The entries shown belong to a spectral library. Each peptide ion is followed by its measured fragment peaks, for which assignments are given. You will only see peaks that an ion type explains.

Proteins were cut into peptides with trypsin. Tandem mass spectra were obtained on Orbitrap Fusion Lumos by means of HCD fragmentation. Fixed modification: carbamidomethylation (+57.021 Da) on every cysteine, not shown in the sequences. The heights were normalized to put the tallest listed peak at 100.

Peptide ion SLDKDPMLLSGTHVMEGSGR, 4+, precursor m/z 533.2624
173.128 : 36 a2
175.118 : 25 y1
201.122 : 9 b2
296.134 : 7 int GTH
328.665 : 6 b6(2+)
344.126 : 6 int DPM
376.193 : 7 y4
383.166 : 11 int SGTH
436.704 : 17 y8(2+)
472.221 : 5 int KDPM
487.229 : 6 y9(2+)
505.233 : 18 y5
515.739 : 14 y10(2+)
541.260 : 9 b5-18
550.249 : 15 y11-18(2+)
559.256 : 100 y11(2+)
606.792 : 10 y12-18(2+)
607.294 : 10 y12-18(2+) iso1
615.796 : 49 y12(2+)
636.275 : 51 y6
643.976 : 5 y18(3+)
656.324 : 25 b6
663.331 : 7 y13-18(2+)
672.340 : 26 y13(2+)
735.344 : 37 y7
786.383 : 6 y15(2+)
787.363 : 77 b7
872.403 : 14 y8
900.446 : 39 b8
1117.505 : 9 y11
Assignment confidence: firm

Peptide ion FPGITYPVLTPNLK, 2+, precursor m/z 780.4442
136.075 : 16 imm(Y)
155.081 : 15 int PG
212.102 : 16 int PN
217.133 : 19 a2
268.165 : 29 int PGI
302.150 : 37 b3
369.213 : 11 int PGIT
387.239 : 25 a4
415.232 : 17 b4
471.292 : 58 y4
516.281 : 11 b5
572.341 : 17 y5
651.351 : 12 a6
679.342 : 14 b6
685.424 : 15 y6
706.911 : 17 y13(2+)
784.488 : 12 y7
881.545 : 100 y8
988.553 : 21 b9
1044.607 : 37 y9
1145.655 : 47 y10
1315.753 : 17 y12
Assignment confidence: firm

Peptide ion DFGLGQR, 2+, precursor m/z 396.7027
86.096 : 27 imm(L/I)
120.081 : 48 imm(F)
158.092 : 4 y1-17
175.119 : 23 y1
186.087 : 4 int GQ
205.097 : 6 int FG
235.107 : 100 a2
263.102 : 12 b2
320.123 : 11 b3
343.172 : 6 y3-17
360.198 : 33 y3
473.282 : 11 y4
513.278 : 4 y5-17
530.304 : 93 y5
Assignment confidence: good